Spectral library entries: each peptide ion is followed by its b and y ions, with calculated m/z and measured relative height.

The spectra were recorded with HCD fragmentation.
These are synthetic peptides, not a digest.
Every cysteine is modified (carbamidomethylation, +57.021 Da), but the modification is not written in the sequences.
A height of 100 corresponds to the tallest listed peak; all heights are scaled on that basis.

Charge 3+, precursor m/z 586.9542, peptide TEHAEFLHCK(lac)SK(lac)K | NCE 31
{147.113, 100%} y1, {231.098, 36%} b2, {347.229, 35%} y2, {368.156, 24%} b3, {434.261, 4%} y3,
{439.194, 9%} b4, {466.237, 9%} y6++, {522.779, 8%} y7++, {568.236, 10%} b5, {634.377, 22%} y4,
{715.305, 5%} b6, {764.882, 5%} y11++, {828.389, 9%} b7

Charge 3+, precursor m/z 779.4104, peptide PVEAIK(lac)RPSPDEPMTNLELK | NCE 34
{147.113, 33%} y1, {197.128, 64%} b2, {260.197, 43%} y2, {326.171, 33%} b3, {389.239, 8%} y3,
{397.208, 29%} b4, {473.257, 9%} y8++, {502.324, 10%} y4, {510.292, 5%} b5, {525.801, 4%} b9++,
{616.366, 6%} y5, {631.841, 3%} b11++, {696.362, 13%} b12++, {717.414, 11%} y6, {813.911, 9%} y14++,
{848.455, 4%} y7, {866.509, 4%} b7, {913.969, 20%} y15++, {917.954, 5%} b16++, {945.507, 23%} y8,
{970.512, 16%} y16++, {1006.030, 48%} y17++, {1050.594, 7%} b9, {1070.551, 100%} y18++, {1074.550, 16%} y9,
{1120.086, 36%} y19++, {1262.674, 5%} b11, {1286.630, 7%} y11, {1391.717, 11%} b12, {1470.714, 10%} y13

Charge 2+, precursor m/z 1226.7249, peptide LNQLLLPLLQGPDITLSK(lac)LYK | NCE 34
{228.134, 28%} b2, {310.176, 18%} y2, {356.193, 100%} b3, {469.277, 75%} b4, {582.361, 45%} b5,
{1249.704, 27%} y10, {1306.725, 28%} y11, {1758.005, 47%} y15

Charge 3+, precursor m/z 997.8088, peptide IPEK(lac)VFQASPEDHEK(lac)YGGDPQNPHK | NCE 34
{147.113, 9%} y1, {211.144, 10%} b2, {284.172, 10%} y2, {381.224, 47%} y3, {639.371, 16%} b5,
{720.379, 100%} y6, {949.449, 19%} y9, {960.430, 13%} y16++, {1112.512, 16%} y10, {1312.628, 15%} y11

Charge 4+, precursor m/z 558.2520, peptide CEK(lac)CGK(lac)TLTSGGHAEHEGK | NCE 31
{147.113, 100%} y1, {167.092, 7%} y3++, {204.134, 25%} y2, {370.504, 4%} y11+++, {432.702, 2%} y8++,
{461.212, 26%} y9++, {470.236, 15%} y4, {490.197, 2%} b3, {504.728, 63%} y10++, {555.252, 81%} y11++,
{599.278, 5%} y5, {611.794, 27%} y12++, {662.318, 19%} y13++, {670.315, 7%} y6, {676.291, 1%} b17+++,
{695.298, 9%} b18+++, {807.374, 5%} y7, {921.417, 5%} y9, {1008.449, 11%} y10, {1109.497, 12%} y11

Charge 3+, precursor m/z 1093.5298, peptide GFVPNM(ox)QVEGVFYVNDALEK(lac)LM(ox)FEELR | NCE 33
{175.119, 100%} y1, {205.097, 34%} b2, {288.203, 95%} y2, {304.166, 20%} b3, {417.246, 47%} y3,
{546.288, 27%} y4, {577.300, 10%} y8++, {693.357, 69%} y5, {790.355, 10%} b7, {840.392, 98%} y6,
{953.476, 73%} y7, {1018.466, 51%} b9, {1075.488, 25%} b10, {1153.592, 64%} y8, {1174.556, 13%} b11,
{1282.635, 76%} y9, {1321.625, 28%} b12, {1395.719, 29%} y10, {1466.756, 22%} y11, {1484.688, 16%} b13,
{1581.783, 13%} y12, {1695.826, 18%} y13, {1794.894, 22%} y14

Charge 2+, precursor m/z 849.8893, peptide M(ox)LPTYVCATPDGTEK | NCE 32
{147.113, 22%} y1, {261.127, 51%} b2, {276.155, 6%} y2, {358.180, 12%} b3, {377.203, 1%} y3,
{434.225, 63%} y4, {459.227, 15%} b4, {489.713, 1%} y9++, {549.251, 9%} y5, {646.304, 100%} y6,
{721.359, 1%} b6, {747.352, 43%} y7, {776.372, 8%} y14++, {818.389, 40%} y8, {881.390, 4%} b7,
{952.427, 1%} b8, {978.420, 3%} y9, {1551.736, 1%} y14

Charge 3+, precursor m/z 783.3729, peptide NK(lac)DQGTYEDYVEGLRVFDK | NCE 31
{147.113, 24%} y1, {262.140, 22%} y2, {315.166, 100%} b2, {389.235, 1%} y6++, {409.208, 20%} y3,
{417.745, 9%} y7++, {430.193, 20%} b3, {482.267, 5%} y8++, {508.277, 10%} y4, {531.801, 9%} y9++,
{558.252, 7%} b4, {562.231, 5%} b9++, {613.332, 18%} y10++, {615.273, 5%} b5, {643.762, 1%} b10++,
{664.378, 11%} y5, {693.296, 1%} b11++, {716.321, 9%} b6, {735.367, 10%} y12++, {777.462, 5%} y6,
{816.899, 17%} y13++, {834.483, 43%} y7, {842.870, 1%} b14++, {867.423, 8%} y14++, {879.384, 2%} b7,
{895.933, 19%} y15++, {959.963, 13%} y16++, {963.526, 41%} y8, {1008.427, 1%} b8, {1017.476, 32%} y17++,
{1043.990, 1%} b17++, {1062.594, 19%} y9, {1101.503, 1%} b18++, {1117.534, 2%} y18++, {1123.454, 7%} b9,
{1225.658, 15%} y10, {1286.517, 1%} b10, {1340.684, 21%} y11, {1469.727, 8%} y12, {1632.790, 7%} y13,
{1733.838, 1%} y14, {1790.859, 2%} y15

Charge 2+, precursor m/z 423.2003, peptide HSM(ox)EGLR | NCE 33
{175.119, 100%} y1, {225.098, 3%} b2, {288.203, 30%} y2, {345.224, 8%} y3, {474.267, 18%} y4

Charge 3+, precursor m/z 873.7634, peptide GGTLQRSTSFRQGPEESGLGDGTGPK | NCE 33
{147.113, 13%} y1, {216.098, 100%} b3, {244.166, 16%} y2, {301.187, 52%} y3, {329.182, 39%} b4,
{574.283, 8%} y6, {700.374, 13%} b7, {801.410, 11%} y9, {801.421, 11%} b8, {888.442, 10%} y10,
{888.453, 10%} b9

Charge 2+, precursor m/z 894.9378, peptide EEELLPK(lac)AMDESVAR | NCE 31
{175.119, 16%} y1, {246.156, 4%} y2, {259.092, 20%} b2, {345.224, 1%} y3, {388.135, 21%} b3,
{432.257, 5%} y4, {501.219, 17%} b4, {561.299, 16%} y5, {588.290, 33%} y10++, {614.303, 7%} b5,
{644.832, 1%} y11++, {676.326, 3%} y6, {679.313, 1%} b11++, {772.363, 3%} b13++, {807.367, 9%} y7,
{830.417, 4%} y14++, {878.404, 13%} y8, {982.509, 1%} b8, {1078.520, 8%} y9, {1175.573, 100%} y10,
{1288.657, 15%} y11, {1401.741, 3%} y12, {1530.783, 1%} y13

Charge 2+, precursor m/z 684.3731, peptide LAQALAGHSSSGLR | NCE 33
{175.119, 14%} y1, {185.128, 14%} b2, {288.203, 2%} y2, {313.187, 40%} b3, {345.224, 3%} y3,
{372.193, 5%} y7++, {384.224, 30%} b4, {400.704, 4%} y8++, {432.257, 3%} y4, {436.223, 7%} y9++,
{492.765, 11%} y10++, {497.308, 7%} b5, {519.289, 9%} y5, {528.283, 12%} y11++, {568.345, 2%} b6,
{592.313, 12%} y12++, {606.321, 22%} y6, {625.367, 1%} b7, {627.831, 17%} y13++, {743.379, 24%} y7,
{762.426, 3%} b8, {800.401, 80%} y8, {849.458, 1%} b9, {871.438, 100%} y9, {984.522, 52%} y10,
{1055.559, 43%} y11, {1080.543, 1%} b12, {1183.618, 10%} y12, {1193.627, 1%} b13, {1254.655, 1%} y13

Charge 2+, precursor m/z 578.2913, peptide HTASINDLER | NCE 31
{175.119, 55%} y1, {239.114, 97%} b2, {304.162, 2%} y2, {310.151, 6%} b3, {312.659, 13%} b6++,
{397.183, 4%} b4, {417.246, 29%} y3, {423.719, 1%} y7++, {426.714, 2%} b8++, {510.267, 1%} b5,
{532.273, 5%} y4, {624.310, 50%} b6, {646.315, 22%} y5, {739.337, 6%} b7, {759.400, 17%} y6,
{846.432, 40%} y7, {852.421, 2%} b8, {917.469, 100%} y8, {981.464, 3%} b9, {1018.516, 87%} y9